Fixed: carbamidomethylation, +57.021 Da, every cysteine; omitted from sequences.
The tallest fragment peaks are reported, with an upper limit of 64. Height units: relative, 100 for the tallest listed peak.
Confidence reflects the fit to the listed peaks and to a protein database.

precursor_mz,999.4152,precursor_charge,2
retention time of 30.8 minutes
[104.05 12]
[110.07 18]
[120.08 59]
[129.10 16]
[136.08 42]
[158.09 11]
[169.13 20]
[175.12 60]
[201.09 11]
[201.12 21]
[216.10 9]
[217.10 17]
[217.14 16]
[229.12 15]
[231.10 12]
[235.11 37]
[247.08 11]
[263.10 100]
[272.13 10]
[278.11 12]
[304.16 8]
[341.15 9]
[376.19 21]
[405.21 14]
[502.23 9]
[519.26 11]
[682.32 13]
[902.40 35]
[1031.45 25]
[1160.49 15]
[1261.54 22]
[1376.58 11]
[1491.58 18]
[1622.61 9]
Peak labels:
imm. M 104.05
imm. F 120.08
imm. Y 136.08
y1-NH3 158.09
y1 175.12
int DL-CO 201.12
int NT 216.10
int DL 229.12
int TE 231.10
a2 235.11
int MD 247.08
b2 263.10
int YN 278.11
y2 304.16
b3 376.19
y3 405.21
y4-NH3 502.23
y4 519.26
y5 682.32
y7 902.40
y8 1031.45
y9 1160.49
y10 1261.54
y11 1376.58
y12 1491.58
Best match: FDLMDDTEEGYYNTER (secure)
Mods: none
Molecular formula: C85H120N20O34S
Monoisotopic mass: 1996.7997 Da
Precursor mass error: +8.1 ppm
Matched intensity: 83%
Backbone bonds with an ion: 13 of 15
Stretches of unproven order: F1-D2, G10-Y11

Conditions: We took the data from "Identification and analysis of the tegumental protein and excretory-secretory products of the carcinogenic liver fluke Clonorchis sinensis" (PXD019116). Species in the dataset: Rattus norvegicus and Clonorchis sinensis. Proteins in urea lysis buffer were acetone precipitated, reduced, alkylated and trypsin digested, then desalted on Strata X SPE. NanoLC (EASY-nLC 1000, C18) coupled to an LTQ Orbitrap Elite, data-dependent top-20 HCD. The sample: time: adult stage. Protease: trypsin. The instrument in this experiment was LTQ Orbitrap Elite.